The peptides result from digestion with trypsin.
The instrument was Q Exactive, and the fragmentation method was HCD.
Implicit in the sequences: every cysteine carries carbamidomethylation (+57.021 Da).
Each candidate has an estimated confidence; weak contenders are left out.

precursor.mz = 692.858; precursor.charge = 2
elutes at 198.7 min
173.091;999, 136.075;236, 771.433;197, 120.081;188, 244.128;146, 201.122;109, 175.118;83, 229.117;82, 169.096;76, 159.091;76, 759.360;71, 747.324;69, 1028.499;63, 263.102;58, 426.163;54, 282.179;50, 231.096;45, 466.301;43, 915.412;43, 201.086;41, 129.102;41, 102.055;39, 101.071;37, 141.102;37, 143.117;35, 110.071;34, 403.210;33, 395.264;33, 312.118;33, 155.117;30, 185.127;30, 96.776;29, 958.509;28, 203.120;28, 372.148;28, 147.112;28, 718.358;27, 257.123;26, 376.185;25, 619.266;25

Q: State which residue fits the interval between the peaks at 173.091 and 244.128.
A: Measured gap 71.037 versus residue mass 71.037: a match to alanine (A).

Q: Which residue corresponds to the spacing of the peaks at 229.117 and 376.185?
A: A residue mass of 147.068, that of phenylalanine (F), matches the observed gap of 147.068.

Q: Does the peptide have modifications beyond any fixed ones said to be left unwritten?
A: No, none to report.

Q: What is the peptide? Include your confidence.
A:
1. DLFDQQPALIAPG - 99%

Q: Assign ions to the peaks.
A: 101.071 immonium Q; 120.081 immonium F; 141.102 internal PA-28; 169.096 internal PA; 173.091 y2; 185.127 internal AL; 201.122 a2; 229.117 b2; 244.128 y3; 257.123 internal QQ; 263.102 internal FD; 282.179 internal PAL; 372.148 internal DQQ; 376.185 b3; 395.264 internal PALI; 466.301 internal PALIA; 619.266 b5; 747.324 b6; 915.412 b8; 1028.499 b9

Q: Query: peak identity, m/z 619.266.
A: The peak at m/z 619.266 is assigned to b5, which represents the first 5 residues (DLFDQ), charge 1+.

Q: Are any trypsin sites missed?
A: The peptide contains none.

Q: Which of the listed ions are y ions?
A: y2 and y3.